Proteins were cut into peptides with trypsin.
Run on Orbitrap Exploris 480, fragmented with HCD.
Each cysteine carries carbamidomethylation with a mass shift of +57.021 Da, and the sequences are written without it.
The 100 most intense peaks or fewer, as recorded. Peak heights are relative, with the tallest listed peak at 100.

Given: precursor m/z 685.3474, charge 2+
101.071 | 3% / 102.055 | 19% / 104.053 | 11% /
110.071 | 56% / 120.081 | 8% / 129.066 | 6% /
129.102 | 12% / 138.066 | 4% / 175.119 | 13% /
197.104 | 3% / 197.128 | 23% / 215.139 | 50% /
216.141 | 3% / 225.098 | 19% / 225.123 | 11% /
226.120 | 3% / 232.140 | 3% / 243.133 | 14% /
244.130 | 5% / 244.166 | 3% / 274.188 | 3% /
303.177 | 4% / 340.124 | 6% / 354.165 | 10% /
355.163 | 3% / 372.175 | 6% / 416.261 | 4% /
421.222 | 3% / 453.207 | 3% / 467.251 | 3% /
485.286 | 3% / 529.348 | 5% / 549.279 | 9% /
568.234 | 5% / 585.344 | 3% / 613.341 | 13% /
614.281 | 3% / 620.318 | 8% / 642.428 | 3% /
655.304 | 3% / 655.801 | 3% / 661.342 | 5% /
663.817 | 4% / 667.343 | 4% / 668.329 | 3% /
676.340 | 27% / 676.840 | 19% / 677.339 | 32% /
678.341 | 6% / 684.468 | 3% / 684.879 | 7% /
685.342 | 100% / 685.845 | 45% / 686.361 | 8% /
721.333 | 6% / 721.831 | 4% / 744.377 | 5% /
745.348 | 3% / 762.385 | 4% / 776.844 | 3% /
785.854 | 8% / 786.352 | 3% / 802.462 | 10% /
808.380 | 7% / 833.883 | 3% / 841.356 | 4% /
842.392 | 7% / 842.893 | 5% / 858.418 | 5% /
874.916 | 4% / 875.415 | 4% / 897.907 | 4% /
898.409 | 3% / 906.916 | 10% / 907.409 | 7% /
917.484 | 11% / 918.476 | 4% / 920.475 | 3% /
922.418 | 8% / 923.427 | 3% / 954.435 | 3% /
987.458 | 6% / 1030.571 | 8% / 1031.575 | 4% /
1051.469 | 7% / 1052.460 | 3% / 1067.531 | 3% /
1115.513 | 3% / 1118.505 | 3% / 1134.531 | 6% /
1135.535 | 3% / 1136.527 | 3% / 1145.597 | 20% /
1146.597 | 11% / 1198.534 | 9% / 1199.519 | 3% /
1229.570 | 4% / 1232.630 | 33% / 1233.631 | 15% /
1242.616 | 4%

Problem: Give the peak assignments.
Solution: y1 = 175.119 | y2 = 232.140 | y3 = 303.177 | y4 = 416.261 | y5 = 529.348 | y6 = 642.428 | y7 = 802.462 | y8 = 917.484 | y9 = 1030.571 | y10 = 1145.597 | y11 = 1232.630 | b2 = 225.098 | b3 = 340.124 | b4 = 453.207 | b5 = 568.234 | b7 = 841.356 | b8 = 954.435 | a2 = 197.104 | p-H2O++ = 676.340 | immonium H = 110.071 | p-H2O++ iso1 = 676.840 | y9 iso1 = 1031.575 | y10 iso1 = 1146.597 | y11 iso1 = 1233.631

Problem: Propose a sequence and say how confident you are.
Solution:
* HSDLDCILLAGR: very high, 99%
Likely interfering peptide: EIELEDKFENMGAQM[+15.9949]VR [z=3] - b2 = 243.133 | y2 = 274.188 | b3 = 372.175 | y3 = 421.222 | y4 = 549.279 | y5 = 620.318 | y6 = 677.339 | y7 = 808.380 | y8 = 922.418 | y9 = 1051.469 | y10 = 1198.534